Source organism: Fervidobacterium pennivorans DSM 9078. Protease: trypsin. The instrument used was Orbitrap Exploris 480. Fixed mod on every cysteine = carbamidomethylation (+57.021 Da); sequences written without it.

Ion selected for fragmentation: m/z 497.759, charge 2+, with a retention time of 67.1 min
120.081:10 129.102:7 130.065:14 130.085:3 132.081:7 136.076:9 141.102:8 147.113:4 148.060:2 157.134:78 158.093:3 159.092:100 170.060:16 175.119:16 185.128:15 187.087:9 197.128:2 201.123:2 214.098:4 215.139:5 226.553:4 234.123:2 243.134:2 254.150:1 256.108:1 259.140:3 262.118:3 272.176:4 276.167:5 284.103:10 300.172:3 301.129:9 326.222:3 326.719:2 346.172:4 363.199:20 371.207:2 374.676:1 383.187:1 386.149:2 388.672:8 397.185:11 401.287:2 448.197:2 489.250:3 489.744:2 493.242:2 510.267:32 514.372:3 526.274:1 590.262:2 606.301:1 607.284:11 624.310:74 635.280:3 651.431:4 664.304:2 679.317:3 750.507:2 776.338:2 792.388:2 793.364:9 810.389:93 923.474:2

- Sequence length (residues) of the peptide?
  A total of 8 residues.

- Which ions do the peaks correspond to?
  175.119 (y1 +R), 276.167 (y2 +T), 363.199 (y3 +S), 510.267 (y4 +F), 624.310 (y5 +N), 810.389 (y6 +W), 923.474 (y7 +L), 185.128 (b2 +AL), 371.207 (b3 +W), 158.093 (y1-17), 259.140 (y2-17), 346.172 (y3-17), 493.242 (y4-17), 606.301 (y5-18), 607.284 (y5-17), 793.364 (y6-17), 397.185 (y6-17(2+)), 157.134 (a2), 489.250 (p-17(2+)), 234.123 (internal NF-28), 262.118 (internal NF), 272.176 (internal LW-28), 300.172 (internal LW), 301.129 (internal WN), 448.197 (internal WNF), 120.081 (Imm-F), 159.092 (Imm-W)

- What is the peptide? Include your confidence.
  ALWNFSTR
ID confidence: confident, 99%

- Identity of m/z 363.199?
  The ion y3 gives the peak at m/z 363.199; it corresponds to the last 3 residues (STR), charge 1+.